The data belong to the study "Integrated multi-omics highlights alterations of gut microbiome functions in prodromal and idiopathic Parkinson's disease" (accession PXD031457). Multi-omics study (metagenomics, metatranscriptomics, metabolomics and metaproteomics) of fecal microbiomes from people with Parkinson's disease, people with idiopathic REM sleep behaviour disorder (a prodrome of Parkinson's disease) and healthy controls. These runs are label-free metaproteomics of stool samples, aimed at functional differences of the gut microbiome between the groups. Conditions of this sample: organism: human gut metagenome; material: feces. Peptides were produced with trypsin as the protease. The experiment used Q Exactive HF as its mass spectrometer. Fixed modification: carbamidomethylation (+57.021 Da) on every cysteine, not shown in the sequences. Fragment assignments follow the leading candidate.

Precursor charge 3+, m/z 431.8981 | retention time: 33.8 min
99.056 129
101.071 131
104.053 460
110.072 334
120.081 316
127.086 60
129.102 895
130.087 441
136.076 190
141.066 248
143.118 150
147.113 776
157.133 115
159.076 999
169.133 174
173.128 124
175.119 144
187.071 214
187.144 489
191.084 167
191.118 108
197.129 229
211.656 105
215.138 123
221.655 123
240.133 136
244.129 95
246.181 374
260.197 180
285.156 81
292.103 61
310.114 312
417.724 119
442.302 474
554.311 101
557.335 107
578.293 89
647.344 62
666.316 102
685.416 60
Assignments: 159.076 (a2), 129.102 (y1-H2O), 147.113 (y1), 442.302 (y4), 130.087 (y1-NH3), 246.181 (y2), 110.072 (imm H), 310.114 (int(GDH)), 197.129 (int(PV)), 187.071 (b2), 169.133 (int(PV-CO)), 173.128 (y3²⁺), 221.655 (y4²⁺), 554.311 (y10²⁺), 244.129 (int(KD)), 647.344 (parent²⁺)
Sequences that fit: {"DAGDHIKDPVVK": "confident"}
Elemental formula: C56H92N16O19; Calculated monoisotopic mass: 1292.6725 Da; Precursor error: +0.0 ppm; Matched intensity: 60%; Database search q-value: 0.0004; Residues the ladder does not order: D1-A2, G3-D8